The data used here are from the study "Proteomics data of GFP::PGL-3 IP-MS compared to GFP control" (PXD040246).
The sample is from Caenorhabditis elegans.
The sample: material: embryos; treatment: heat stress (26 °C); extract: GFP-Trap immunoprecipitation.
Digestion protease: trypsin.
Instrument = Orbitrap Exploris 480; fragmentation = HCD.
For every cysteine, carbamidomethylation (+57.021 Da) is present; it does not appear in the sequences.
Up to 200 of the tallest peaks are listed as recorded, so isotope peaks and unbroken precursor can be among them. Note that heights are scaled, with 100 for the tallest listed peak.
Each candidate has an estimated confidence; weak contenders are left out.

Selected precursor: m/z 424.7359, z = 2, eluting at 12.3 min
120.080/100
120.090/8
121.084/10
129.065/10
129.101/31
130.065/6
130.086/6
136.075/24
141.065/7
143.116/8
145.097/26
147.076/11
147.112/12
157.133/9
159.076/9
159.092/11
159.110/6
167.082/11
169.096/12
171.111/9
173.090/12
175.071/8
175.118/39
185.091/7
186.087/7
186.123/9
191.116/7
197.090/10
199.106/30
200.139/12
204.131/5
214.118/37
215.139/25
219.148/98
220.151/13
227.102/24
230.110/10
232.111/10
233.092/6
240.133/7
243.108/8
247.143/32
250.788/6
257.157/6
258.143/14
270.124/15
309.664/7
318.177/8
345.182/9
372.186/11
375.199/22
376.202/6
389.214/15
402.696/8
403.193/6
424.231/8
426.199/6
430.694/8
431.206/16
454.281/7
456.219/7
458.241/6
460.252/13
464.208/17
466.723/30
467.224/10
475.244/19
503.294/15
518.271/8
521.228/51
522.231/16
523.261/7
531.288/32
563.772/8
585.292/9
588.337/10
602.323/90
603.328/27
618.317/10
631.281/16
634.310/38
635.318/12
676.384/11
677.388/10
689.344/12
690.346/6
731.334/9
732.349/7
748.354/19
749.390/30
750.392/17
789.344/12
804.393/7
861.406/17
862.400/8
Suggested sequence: VFAAANQK
Reliability: confident
Next best: none in contention
Formula: C38H61N11O11; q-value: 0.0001; Protein: UMP-CMP kinase 1 (C29F7.3, O17622); Residues: 184-191; Residues the ladder does not order: N6-Q7
Ion assignments:
| m/z | ion |
|---|---|
| 120.080 | immonium F |
| 121.084 | immonium F isotope |
| 129.101 | y1-H2O |
| 130.086 | y1-NH3 |
| 147.112 | y1 |
| 214.118 | int. AAA |
| 219.148 | a2 |
| 220.151 | a2 isotope |
| 247.143 | b2 |
| 257.157 | y2-H2O |
| 258.143 | y2-NH3 |
| 318.177 | b3 |
| 372.186 | y3-NH3 |
| 375.199 | y7^2+ |
| 389.214 | b4 |
| 460.252 | b5 |
| 531.288 | y5 |
| 585.292 | y6-NH3 |
| 602.323 | y6 |
| 603.328 | y6 isotope |
| 749.390 | y7 |
| 750.392 | y7 isotope |